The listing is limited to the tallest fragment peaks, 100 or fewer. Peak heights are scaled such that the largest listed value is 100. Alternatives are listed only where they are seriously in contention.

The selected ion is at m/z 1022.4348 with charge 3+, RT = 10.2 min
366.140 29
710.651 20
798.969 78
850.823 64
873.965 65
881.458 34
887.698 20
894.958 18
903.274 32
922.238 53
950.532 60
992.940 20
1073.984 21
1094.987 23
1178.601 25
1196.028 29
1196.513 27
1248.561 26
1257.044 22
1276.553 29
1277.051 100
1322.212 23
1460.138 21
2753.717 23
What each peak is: -
Peptide matches: no confident match

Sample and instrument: Sample organism: Mus musculus. The study asks how glucose availability shapes the cargo of extracellular vesicles released by gastric cancer cells. GAN-KP mouse gastric cancer cells were cultured in normal glucose, high glucose or long-term high glucose (a model of chronic diabetes), and EVs from the conditioned media were profiled by proteomics and transcriptomics. Experimental condition: strain: GAN-KP gastric cancer cells; material: extracellular vesicles from conditioned medium. Protease: trypsin. Spectra were acquired on Q Exactive.